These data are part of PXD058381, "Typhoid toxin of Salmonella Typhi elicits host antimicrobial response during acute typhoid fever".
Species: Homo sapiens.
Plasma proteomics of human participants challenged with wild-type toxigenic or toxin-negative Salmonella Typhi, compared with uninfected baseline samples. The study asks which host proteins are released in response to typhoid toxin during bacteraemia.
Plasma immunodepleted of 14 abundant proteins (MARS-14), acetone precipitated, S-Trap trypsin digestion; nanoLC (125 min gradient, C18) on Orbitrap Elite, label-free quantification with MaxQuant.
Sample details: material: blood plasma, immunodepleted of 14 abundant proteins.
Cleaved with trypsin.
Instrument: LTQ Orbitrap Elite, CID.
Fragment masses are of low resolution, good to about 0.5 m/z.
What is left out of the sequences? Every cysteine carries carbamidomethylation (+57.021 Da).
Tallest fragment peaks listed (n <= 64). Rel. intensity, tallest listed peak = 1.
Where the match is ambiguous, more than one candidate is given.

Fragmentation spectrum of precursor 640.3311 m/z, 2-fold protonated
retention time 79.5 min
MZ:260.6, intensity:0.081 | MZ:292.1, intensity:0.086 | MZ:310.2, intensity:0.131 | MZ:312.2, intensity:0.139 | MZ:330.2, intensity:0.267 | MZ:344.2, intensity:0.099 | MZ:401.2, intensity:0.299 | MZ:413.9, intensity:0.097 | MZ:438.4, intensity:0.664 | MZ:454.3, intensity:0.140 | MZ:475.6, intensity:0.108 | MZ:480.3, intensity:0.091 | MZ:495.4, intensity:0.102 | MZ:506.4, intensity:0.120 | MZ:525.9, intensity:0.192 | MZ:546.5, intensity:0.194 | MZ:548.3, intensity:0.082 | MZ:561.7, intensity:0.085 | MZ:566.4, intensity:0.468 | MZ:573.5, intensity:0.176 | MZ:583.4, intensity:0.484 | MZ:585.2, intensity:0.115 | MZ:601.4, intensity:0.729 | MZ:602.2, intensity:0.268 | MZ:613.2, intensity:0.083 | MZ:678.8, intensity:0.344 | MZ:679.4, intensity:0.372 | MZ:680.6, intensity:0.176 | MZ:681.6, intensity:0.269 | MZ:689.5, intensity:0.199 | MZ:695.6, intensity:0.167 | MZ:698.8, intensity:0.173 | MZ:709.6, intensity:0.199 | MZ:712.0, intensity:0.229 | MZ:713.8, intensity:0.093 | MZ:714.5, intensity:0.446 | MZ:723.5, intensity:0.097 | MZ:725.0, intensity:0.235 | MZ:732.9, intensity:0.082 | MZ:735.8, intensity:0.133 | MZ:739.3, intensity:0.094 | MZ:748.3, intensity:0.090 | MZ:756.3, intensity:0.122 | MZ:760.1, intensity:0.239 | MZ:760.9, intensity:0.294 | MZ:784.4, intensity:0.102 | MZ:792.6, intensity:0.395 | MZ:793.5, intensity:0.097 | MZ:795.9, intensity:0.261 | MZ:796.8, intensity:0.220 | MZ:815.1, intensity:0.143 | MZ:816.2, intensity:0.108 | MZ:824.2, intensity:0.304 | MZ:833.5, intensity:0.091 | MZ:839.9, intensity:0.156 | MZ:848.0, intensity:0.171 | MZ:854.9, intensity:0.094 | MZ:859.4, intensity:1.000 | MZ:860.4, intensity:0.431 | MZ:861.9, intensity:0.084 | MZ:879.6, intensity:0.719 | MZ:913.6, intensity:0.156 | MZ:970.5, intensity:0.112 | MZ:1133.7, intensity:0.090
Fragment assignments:
310.2: y2+
438.4: y4+
566.4: y5+
679.4: y6+
792.6: y7+
879.6: y8+
330.2: b3+
401.2: b4+
601.4: b6+
714.5: b7+
913.6: b9+
970.5: b10+
1133.7: b11+
548.3: y5-H2O+
312.2: b3-H2O+
583.4: b6-H2O+
602.2: b6+ iso1
793.5: y7+ iso1
Peptide: [+27.9949]-ETAASLLQAGYK
Estimated probability: 0.90
Theoretical neutral mass: 1278.6456 Da; Intensity explained: 42%; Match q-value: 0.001; Protein: Prothrombin (F2, P00734); Protein positions: 487-498; Taxon: Homo sapiens; Residues the ladder does not order: E1-A3